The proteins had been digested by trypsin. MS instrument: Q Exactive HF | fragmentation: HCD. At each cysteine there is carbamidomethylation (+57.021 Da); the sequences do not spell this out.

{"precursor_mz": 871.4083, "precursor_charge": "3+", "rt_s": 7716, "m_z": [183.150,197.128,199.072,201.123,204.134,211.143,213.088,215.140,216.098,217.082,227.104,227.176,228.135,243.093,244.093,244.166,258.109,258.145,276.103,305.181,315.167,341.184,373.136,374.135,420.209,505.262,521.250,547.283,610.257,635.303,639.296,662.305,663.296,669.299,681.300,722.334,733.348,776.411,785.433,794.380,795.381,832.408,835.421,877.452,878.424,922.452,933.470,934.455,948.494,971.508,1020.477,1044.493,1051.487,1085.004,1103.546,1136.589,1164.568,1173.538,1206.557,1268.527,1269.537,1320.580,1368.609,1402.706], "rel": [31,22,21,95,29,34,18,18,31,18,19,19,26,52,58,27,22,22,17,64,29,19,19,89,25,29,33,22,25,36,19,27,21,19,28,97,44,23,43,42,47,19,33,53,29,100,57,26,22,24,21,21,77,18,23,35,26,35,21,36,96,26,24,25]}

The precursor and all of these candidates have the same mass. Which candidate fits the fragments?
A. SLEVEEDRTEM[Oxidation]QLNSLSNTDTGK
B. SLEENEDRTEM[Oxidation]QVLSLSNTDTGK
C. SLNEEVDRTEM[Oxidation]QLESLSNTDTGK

Answer C: SLNEEVDRTEM[Oxidation]QLESLSNTDTGK. Matched ions (b and y): 10 for A, 11 for B and 18 for C.

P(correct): 99%
Peak identities:
mz,ion
201.123,b2
204.134,y2
305.181,y3
315.167,b3
373.136,int(NEE)
420.209,y4
521.250,y5
635.303,y6
722.334,y7
835.421,y8
922.452,y9
1020.477,y18++
1044.493,b9
1051.487,y10
1085.004,y19++
1164.568,y11
1173.538,b10
1206.557,y21++
1320.580,b11